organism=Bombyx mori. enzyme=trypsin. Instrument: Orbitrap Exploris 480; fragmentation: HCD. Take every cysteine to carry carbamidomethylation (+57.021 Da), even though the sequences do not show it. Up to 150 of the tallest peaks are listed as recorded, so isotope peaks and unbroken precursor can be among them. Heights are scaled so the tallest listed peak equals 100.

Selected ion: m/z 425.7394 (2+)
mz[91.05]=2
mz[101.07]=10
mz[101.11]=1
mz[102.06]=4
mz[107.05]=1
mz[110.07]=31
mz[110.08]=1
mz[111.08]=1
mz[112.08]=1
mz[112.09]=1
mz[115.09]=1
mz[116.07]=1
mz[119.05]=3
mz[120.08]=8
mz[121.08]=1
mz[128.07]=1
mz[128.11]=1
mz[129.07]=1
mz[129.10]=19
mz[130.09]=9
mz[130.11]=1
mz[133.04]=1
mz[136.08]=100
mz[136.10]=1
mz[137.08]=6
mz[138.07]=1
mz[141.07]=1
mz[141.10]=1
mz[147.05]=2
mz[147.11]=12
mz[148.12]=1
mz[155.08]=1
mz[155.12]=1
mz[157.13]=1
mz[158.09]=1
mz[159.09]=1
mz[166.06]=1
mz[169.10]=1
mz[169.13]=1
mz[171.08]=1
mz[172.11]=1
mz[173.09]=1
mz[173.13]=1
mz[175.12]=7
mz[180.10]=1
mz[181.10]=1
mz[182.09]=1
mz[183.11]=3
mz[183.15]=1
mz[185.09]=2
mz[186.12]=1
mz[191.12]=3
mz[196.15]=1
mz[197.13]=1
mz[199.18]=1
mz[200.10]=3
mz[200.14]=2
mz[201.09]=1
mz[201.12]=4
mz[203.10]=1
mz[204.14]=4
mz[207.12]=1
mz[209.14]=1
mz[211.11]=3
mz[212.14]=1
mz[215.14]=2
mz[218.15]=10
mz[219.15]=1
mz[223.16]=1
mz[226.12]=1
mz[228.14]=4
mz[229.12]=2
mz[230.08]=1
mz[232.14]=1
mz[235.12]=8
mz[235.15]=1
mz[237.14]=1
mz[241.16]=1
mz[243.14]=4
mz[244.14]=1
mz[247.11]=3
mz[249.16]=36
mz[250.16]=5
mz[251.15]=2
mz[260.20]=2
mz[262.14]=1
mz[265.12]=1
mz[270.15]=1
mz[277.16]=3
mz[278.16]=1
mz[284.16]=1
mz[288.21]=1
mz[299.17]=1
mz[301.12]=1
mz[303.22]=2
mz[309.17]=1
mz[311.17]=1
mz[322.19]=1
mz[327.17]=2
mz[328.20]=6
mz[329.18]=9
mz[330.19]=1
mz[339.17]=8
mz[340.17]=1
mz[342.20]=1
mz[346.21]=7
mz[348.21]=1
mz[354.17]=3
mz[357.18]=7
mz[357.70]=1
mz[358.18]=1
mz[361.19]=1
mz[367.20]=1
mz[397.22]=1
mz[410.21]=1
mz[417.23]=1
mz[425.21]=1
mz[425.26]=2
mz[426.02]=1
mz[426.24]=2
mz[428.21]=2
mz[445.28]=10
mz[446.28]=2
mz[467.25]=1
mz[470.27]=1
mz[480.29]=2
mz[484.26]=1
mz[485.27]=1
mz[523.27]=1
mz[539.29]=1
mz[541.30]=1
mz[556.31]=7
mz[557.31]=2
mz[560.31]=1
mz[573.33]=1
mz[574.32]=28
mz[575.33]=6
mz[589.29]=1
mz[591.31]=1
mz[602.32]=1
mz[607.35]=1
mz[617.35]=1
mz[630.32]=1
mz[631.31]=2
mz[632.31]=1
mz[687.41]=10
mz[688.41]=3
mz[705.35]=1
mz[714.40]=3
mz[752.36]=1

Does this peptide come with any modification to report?
No, nothing to report.

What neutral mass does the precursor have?
Computed: 849.464 Da. Method: (m/z − 1.00728) × 2.

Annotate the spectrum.
Q immonium (101.07), K immonium (101.11), E immonium (102.06), y1-H2O (129.10), y1-NH3 (130.09), y1-H2O iso1 (130.11), Y immonium (136.08), Y immonium iso1 (137.08), y1 (147.11), y1 iso1 (148.12), internal QA-CO (172.11), internal QA (200.10), y2-H2O (200.14), y2-NH3 (201.12), internal EV-H2O (211.11), internal IE-CO (215.14), y2 (218.15), y2 iso1 (219.15), internal VQ (228.14), internal EV (229.12), internal IE (243.14), a2 (249.16), a2 iso1 (250.16), b2 (277.16), b2 iso1 (278.16), internal VQA (299.17), y3-H2O (328.20), y3-NH3 (329.18), y3-NH3 iso1 (330.19), internal EVQ-H2O (339.17), internal EVQ-H2O iso1 (340.17), internal IEV (342.20), y3 (346.21), internal EVQ (357.18), internal EVQ iso1 (358.18), p-NH3++ (417.23), internal EVQA (428.21), y4 (445.28), y4 iso1 (446.28), internal IEVQ (470.27), y5-H2O (556.31), y5-H2O iso1 (557.31), y5 (574.32), y5 iso1 (575.33), y6 (687.41), y6 iso1 (688.41)

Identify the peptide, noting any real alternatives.
YIEVQAK (secure, 99%)

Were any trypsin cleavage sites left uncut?
Zero.

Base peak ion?
Peak m/z 136.08 -> Y immonium: the immonium ion of tyrosine.